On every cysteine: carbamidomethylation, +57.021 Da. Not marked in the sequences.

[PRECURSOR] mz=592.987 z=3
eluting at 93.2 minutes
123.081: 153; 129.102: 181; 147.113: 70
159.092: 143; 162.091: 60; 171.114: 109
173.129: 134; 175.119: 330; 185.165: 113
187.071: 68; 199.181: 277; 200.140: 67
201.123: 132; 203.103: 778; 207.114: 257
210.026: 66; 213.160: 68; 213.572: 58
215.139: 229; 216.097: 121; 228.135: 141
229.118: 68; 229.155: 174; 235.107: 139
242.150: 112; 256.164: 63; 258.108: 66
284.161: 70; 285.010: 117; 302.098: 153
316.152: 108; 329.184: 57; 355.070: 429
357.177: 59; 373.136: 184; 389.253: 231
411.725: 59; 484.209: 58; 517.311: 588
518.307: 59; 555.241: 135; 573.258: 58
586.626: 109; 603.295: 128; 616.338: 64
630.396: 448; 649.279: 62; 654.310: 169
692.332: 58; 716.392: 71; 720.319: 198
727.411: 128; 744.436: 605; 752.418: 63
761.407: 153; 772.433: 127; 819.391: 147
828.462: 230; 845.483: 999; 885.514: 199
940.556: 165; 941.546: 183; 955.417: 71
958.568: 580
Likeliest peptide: FSLDADAVLTNLQTLR
Assignment confidence: very strong, 99%
Intensity explained: 63%
Protein's organism: Homo sapiens
Precursor neutral mass: 1775.939 Da
Order not fixed by the main ion series: F1-S2, L3-D6, T14-L15
Fragment matches: 175.119 = y1, 389.253 = y3, 517.311 = y4, 630.396 = y5, 744.436 = y6, 845.483 = y7, 958.568 = y8, 235.107 = b2, 649.279 = b6, 720.319 = b7, 819.391 = b8, 727.411 = y6-NH3, 828.462 = y7-NH3, 940.556 = y8-H2O, 941.546 = y8-NH3, 207.114 = a2, 171.114 = internal AV, 173.129 = internal SL-CO, 185.165 = internal VL-CO, 187.071 = internal DA, 200.140 = internal NL-CO, 201.123 = internal SL, 213.160 = internal VL, 215.139 = internal LT, 216.097 = internal TN, 228.135 = internal NL, 229.118 = internal LD, 242.150 = internal LQ, 258.108 = internal ADA, 302.098 = internal DAD, 316.152 = internal SLD, 329.184 = internal LTN, 357.177 = internal ADAV, 373.136 = internal DADA

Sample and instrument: Organism(s): Homo sapiens. Sample conditions: material: lung tissue; clinical group: lung adenocarcinoma tumor; method: nanoLC-MS/MS, Q Exactive Plus, data-dependent, label-free. Fragmentation by HCD.